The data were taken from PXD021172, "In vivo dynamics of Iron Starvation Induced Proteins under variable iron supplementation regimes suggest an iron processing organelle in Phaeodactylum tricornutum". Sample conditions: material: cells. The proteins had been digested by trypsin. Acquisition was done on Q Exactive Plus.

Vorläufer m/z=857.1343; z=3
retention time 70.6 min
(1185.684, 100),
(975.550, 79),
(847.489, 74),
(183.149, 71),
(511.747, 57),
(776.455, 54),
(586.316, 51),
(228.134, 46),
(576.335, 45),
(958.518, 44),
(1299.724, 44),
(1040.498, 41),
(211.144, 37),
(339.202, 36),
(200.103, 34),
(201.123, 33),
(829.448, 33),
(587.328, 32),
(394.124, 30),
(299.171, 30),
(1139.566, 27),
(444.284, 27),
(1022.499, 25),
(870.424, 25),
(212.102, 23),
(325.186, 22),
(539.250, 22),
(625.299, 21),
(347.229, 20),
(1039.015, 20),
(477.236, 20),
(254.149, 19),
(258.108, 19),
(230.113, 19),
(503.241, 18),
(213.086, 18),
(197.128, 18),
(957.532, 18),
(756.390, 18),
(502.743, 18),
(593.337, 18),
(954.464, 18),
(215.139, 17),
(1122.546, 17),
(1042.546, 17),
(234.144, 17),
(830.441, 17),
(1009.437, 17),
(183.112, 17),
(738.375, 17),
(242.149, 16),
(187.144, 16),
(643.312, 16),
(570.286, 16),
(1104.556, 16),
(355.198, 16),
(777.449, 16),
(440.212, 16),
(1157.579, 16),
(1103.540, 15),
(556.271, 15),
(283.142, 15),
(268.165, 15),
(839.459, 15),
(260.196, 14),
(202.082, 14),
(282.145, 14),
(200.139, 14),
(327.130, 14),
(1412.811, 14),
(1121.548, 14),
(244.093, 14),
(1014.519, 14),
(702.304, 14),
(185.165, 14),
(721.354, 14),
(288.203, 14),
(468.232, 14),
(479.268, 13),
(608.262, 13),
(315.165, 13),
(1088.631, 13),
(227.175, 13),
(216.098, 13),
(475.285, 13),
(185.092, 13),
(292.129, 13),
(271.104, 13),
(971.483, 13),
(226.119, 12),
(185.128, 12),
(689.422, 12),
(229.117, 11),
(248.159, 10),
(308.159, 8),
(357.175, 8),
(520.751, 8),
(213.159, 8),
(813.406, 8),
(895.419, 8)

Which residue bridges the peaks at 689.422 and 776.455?
The spacing of 87.033 matches serine (S), whose residue mass is 87.032.

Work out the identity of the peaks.
| m/z | ion |
|---|---|
| 234.14 | y2 +SK |
| 347.23 | y3 +L |
| 475.29 | y4 +Q |
| 576.34 | y5 +T |
| 689.42 | y6 +I |
| 776.46 | y7 +S |
| 847.49 | y8 +A |
| 975.55 | y9 +Q |
| 1088.63 | y10 +I |
| 1185.68 | y11 +P |
| 593.34 | y11²⁺ |
| 1299.72 | y12 +N |
| 1412.81 | y13 +I |
| 200.10 | b2 +QA |
| 299.17 | b3 +V |
| 556.27 | b5 +QE |
| 643.31 | b6 +S |
| 756.39 | b7 +L |
| 870.42 | b8 +N |
| 971.48 | b9 +T |
| 1157.58 | b11 +SV |
| 957.53 | y9-H2O |
| 958.52 | y9-NH3 |
| 479.27 | y9-H2O²⁺ |
| 282.15 | b3-NH3 |
| 539.25 | b5-NH3 |
| 625.30 | b6-H2O |
| 738.38 | b7-H2O |
| 954.46 | b9-NH3 |
| 1040.50 | b10-H2O |
| 1139.57 | b11-H2O |
| 183.11 | internal SL-H2O |
| 183.15 | internal PI-CO |
| 185.17 | internal VI-CO |
| 187.14 | internal IT-CO |
| 197.13 | internal IT-H2O |
| 200.14 | internal VQ-CO |
| 201.12 | internal SL |
| 211.14 | internal PI |
| 212.10 | internal NP |
| 213.16 | internal VI |
| 215.14 | internal IT |
| 216.10 | internal NT |
| 228.13 | internal VQ |
| 230.11 | internal TQ |
| 242.15 | internal IQ |
| 258.11 | internal QE |
| 315.17 | internal SLN |
| 325.19 | internal INP |
| 339.20 | internal PIQ |
| 357.18 | internal VQE |

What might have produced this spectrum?
#1 QAVQESLNTSVINPIQASITQLSK (confident, 99%)

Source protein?
Enhancer of mRNA-decapping protein 4 C-terminal domain-containing protein (PTTT1_LOCUS45005, A0A8J9SUW7), residues 693 to 716.